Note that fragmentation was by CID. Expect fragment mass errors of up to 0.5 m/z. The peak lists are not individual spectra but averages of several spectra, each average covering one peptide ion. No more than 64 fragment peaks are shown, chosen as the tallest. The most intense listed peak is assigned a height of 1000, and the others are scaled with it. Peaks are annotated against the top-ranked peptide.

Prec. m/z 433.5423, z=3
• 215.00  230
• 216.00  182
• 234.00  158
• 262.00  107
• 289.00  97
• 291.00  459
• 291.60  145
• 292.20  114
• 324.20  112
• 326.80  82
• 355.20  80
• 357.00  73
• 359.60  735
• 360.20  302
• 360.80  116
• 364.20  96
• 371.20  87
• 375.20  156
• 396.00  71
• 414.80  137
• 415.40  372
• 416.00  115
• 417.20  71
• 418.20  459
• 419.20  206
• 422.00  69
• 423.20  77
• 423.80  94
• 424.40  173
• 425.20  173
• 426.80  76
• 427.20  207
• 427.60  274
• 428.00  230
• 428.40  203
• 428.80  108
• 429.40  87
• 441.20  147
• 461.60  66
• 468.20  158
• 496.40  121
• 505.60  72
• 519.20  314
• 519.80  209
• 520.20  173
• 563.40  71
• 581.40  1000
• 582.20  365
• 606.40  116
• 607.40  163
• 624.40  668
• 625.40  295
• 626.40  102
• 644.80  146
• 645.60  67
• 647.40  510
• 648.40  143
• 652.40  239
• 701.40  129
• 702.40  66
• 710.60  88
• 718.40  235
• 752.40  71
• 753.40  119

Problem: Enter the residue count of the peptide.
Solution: The peptide has 11 residues.

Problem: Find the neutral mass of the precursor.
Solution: Taking the proton mass 1.00728 off the m/z and then multiplying by 3 gives 1297.605 Da.

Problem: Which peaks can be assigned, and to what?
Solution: [(418.20, "y3"), (581.40, "y4"), (652.40, "y5"), (326.80, "y5++"), (355.20, "y6++"), (519.20, "y9++"), (375.20, "b3"), (647.40, "b6"), (324.20, "b6++"), (718.40, "b7"), (359.60, "b7++"), (441.20, "b8++"), (648.40, "b6 isotope")]

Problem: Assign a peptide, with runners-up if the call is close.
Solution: NFISQGAYENR
Certainty: confident
Close rivals: nothing close